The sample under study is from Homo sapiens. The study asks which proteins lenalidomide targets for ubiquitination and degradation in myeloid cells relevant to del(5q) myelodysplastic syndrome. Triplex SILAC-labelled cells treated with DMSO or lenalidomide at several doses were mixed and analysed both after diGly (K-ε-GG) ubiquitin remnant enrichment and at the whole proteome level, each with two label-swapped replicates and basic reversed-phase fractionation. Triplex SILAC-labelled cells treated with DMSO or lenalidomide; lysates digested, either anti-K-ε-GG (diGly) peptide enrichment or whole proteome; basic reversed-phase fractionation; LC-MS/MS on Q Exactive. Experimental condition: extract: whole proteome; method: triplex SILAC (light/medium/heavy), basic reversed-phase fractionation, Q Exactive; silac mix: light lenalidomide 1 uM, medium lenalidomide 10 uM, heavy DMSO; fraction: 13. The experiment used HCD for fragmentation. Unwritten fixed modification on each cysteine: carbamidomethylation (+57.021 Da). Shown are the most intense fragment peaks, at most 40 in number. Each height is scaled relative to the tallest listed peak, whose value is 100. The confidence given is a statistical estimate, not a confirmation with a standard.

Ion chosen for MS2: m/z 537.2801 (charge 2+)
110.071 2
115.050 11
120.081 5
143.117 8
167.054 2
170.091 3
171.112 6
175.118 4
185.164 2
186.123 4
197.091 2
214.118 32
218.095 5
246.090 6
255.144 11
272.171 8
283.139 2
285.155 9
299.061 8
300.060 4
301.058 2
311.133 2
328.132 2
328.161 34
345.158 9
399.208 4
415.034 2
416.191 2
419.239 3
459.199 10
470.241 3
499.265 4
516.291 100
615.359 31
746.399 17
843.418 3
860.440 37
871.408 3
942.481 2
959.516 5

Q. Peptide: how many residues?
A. Peptide length = 9 residues.

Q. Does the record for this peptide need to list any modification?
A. Yes, as follows: carbamylation on the N-terminus.

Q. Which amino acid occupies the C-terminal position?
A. It is arginine (R).

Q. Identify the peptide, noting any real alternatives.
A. [Carbamyl]-AVNMVPFPR
Probability: 99%

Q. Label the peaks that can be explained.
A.
175.118 y1
272.171 y2
419.239 y3
516.291 y4
615.359 y5
746.399 y6
860.440 y7
959.516 y8
115.050 b1
214.118 b2
328.161 b3
459.199 b4
255.144 y2-NH3
499.265 y4-NH3
843.418 y7-NH3
942.481 y8-NH3
311.133 b3-NH3
186.123 a2
218.095 internal NM-CO
246.090 internal NM
345.158 internal VNM
120.081 imm. F

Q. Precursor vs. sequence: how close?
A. The calculated m/z comes out at 537.2817, for an error of -2.9 ppm.

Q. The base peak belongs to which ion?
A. m/z: 516.291 | Ion: y4 | Description: the last 4 residues (PFPR), charge 1+

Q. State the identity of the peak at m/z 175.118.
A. The signal at m/z 175.118 corresponds to y1, namely the last residue (R), charge 1+.

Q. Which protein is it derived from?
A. Tubulin beta-3 chain (TUBB3, Q13509), residues 254 to 262; the same sequence is also encoded elsewhere (other genes: 9).